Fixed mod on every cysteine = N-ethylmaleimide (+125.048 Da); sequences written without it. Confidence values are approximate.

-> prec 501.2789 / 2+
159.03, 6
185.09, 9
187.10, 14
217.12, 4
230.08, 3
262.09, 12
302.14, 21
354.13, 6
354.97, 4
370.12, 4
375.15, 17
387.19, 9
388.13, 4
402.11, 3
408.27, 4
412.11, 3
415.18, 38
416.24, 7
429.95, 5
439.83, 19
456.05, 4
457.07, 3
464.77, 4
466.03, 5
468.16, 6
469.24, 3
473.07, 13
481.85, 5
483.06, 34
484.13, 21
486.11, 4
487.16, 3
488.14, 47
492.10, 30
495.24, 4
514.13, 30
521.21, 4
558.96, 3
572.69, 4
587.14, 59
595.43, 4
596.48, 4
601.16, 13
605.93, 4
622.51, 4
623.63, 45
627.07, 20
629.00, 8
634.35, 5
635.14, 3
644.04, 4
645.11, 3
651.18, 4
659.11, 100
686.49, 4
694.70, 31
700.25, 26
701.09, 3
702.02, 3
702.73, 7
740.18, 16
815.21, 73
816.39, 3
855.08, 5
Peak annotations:
815.21,y7
587.14,y5
488.14,y4
415.18,b4
514.13,b5
492.10,prec-18^2
700.25,y6
302.14,b3
627.07,b6
375.15,y3
740.18,b7
187.10,b2
262.09,y2
416.24,b4 isotope
159.03,a2
816.39,y7 isotope
701.09,y6 isotope
Rank 1: DADLVLLDK, 0.98
Modifications: none
Mass error: -0.8 ppm
Share of listed intensity explained: 49%
Cleavages seen: 6 of 8
Observed mass: 1000.543 Da

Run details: Protein cleavage by trypsin. Fragment spectra were generated by CID and measured on Orbitrap Fusion Lumos. Expect fragment mass errors of up to 0.5 m/z.